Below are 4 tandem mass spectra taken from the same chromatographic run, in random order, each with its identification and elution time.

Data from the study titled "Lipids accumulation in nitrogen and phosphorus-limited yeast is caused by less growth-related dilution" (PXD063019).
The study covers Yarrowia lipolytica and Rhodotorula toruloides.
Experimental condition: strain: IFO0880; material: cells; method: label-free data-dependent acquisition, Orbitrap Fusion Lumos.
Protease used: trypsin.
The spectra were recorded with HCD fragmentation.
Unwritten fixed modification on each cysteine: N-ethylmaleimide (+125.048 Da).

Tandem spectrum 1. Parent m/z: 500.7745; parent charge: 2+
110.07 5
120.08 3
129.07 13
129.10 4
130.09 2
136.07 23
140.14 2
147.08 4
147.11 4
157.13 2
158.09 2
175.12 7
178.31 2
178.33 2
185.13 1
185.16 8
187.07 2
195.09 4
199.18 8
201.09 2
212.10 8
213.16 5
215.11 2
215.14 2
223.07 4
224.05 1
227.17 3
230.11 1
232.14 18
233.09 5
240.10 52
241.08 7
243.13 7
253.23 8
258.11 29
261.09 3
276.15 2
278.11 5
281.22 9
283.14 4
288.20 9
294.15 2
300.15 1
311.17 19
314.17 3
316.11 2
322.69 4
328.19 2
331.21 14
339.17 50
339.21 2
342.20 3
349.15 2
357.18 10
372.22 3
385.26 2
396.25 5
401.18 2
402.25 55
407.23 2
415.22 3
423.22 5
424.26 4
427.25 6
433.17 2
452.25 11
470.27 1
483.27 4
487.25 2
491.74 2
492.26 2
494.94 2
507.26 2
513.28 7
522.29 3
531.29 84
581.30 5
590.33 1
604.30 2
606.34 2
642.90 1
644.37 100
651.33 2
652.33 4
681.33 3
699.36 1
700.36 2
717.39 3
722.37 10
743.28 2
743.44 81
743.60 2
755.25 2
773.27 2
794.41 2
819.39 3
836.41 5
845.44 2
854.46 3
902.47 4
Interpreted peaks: y1+ 175.12, y2+ 232.14, y3+ 331.21, y4+ 402.25, y5+ 531.29, y6+ 644.37, y6++ 322.69, y7+ 743.44, y7++ 372.22, b2+ 258.11, b3+ 357.18, b4+ 470.27, y1-NH3+ 158.09, y2-NH3+ 215.11, y5-H2O+ 513.28, y6-NH3++ 314.17, y8-NH3+ 854.46, y8-H2O++ 427.25, b2-H2O+ 240.10, b2-NH3+ 241.08, b3-H2O+ 339.17, b4-H2O+ 452.25, b5-H2O+ 581.30, b6-H2O+ 652.33, a2+ 230.11, parent-NH3++ 492.26, internal VL-CO 185.16, internal EA 201.09, internal VL 213.16, internal LE-CO 215.14, internal LE 243.13, internal EAV 300.15, internal VLE 342.20
Candidate sequences:
1) EQVLEAVGR	99%
Retention time: 38.3 min

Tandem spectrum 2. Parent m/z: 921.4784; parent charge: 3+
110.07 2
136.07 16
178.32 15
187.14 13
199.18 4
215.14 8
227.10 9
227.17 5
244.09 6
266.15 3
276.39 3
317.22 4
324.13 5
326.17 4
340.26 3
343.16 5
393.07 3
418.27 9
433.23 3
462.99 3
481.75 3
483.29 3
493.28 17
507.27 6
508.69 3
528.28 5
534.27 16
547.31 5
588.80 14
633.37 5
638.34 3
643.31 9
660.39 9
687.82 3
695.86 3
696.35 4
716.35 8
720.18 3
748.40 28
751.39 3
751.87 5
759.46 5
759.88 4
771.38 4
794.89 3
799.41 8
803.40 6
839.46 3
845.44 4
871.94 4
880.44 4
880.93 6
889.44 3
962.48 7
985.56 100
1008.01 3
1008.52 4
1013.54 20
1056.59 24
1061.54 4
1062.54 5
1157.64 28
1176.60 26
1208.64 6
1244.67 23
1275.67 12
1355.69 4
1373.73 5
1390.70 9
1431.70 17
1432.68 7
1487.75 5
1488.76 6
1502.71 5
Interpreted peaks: y3+ 317.22, y4+ 418.27, y5+ 547.31, y6+ 660.39, y7+ 759.46, y9+ 985.56, y9++ 493.28, y10+ 1056.59, y11+ 1157.64, y12+ 1244.67, y14+ 1487.75, y19++ 1008.01, b2+ 215.14, b6+ 633.37, b7+ 748.40, b8+ 845.44, b10+ 1013.54, b10++ 507.27, b11+ 1176.60, b11++ 588.80, b12+ 1275.67, b12++ 638.34, b13+ 1390.70, b13++ 695.86, b14++ 759.88, b15++ 803.40, b17++ 889.44, y13-NH3+ 1355.69, b15-NH3++ 794.89, b17-H2O++ 880.44, b17-NH3++ 880.93, a2+ 187.14, internal PE 227.10, internal DQ 244.09, internal PPA 266.15, internal HAD 324.13, internal PEV 326.17, internal VDQ 343.16, internal PPAYV 528.28, internal PIHAD 534.27, internal PPAYVD 643.31, immonium H 110.07, immonium Y 136.07, y14+ isotope 1488.76
Candidate sequences:
1) TLPIHADPPAYVDQSTAPEVLETGIK	99%
Retention time: 73.4 min

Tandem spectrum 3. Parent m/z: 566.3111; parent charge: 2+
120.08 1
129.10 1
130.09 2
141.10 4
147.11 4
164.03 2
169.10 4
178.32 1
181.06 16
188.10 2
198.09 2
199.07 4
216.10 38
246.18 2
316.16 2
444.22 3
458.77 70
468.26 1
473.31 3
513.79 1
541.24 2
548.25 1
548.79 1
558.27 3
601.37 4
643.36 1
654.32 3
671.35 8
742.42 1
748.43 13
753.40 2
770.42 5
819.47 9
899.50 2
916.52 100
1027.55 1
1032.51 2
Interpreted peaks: y1+ 147.11, y2+ 246.18, y4+ 473.31, y5+ 601.37, y6+ 748.43, y7+ 819.47, y8+ 916.52, y8++ 458.77, b2+ 216.10, y1-H2O+ 129.10, y1-NH3+ 130.09, y8-NH3+ 899.50, y9-NH3+ 1027.55, b2-H2O+ 198.09, b2-NH3+ 199.07, a2+ 188.10, internal PA-CO 141.10, internal PA 169.10, internal PAF 316.16, internal QPAF 444.22, internal PAFQN 558.27, internal PAFQNL 671.35, immonium F 120.08
Candidate sequences:
1) SQPAFQNLVK	99%
Retention time: 48.9 min

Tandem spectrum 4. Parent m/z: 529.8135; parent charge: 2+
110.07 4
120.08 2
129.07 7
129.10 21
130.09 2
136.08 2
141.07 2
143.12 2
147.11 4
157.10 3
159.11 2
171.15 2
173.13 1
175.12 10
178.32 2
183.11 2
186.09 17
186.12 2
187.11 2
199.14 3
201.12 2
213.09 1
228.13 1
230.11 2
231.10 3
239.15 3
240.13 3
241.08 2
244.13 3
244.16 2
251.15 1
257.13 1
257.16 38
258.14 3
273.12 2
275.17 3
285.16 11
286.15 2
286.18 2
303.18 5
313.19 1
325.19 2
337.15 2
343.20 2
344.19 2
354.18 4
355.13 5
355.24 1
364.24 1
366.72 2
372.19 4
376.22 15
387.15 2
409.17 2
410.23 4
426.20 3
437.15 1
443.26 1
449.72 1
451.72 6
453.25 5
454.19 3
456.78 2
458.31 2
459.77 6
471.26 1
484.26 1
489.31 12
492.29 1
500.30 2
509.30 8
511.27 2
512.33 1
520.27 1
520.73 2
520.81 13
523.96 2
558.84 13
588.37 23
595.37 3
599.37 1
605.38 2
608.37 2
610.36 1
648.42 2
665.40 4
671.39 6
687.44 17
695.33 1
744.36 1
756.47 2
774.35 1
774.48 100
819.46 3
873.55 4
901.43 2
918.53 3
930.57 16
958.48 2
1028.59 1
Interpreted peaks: y1+ 147.11, y2+ 275.17, y3+ 376.22, y4+ 489.31, y5+ 588.37, y6+ 687.44, y7+ 774.48, y8+ 873.55, y9+ 930.57, b2+ 129.07, b3+ 186.09, b4+ 285.16, b5+ 372.19, b6+ 471.26, y1-H2O+ 129.10, y1-NH3+ 130.09, y2-H2O+ 257.16, y2-NH3+ 258.14, y5-NH3++ 286.18, y7-H2O+ 756.47, y9-H2O++ 456.78, y10-H2O++ 492.29, b5-H2O+ 354.18, b6-H2O+ 453.25, b8-H2O+ 665.40, a5+ 344.19, a6+ 443.26, parent-H2O++ 520.81, internal GV 157.10, internal VS-CO 159.11, internal VV-CO 171.15, internal VS 187.11, internal VV 199.14, internal AGV 228.13, internal TQ 230.11, internal GVS 244.13, internal ITQ-H2O 325.19, internal ITQ 343.20
Candidate sequences:
1) GAGVSVVITQK	99%
Another precursor seems to contribute: EENVVVVSHHGLLR (3+), giving y1+ 175.12, y4+ 458.31, y5+ 595.37, y7+ 819.46, y8+ 918.53
Retention time: 40.7 min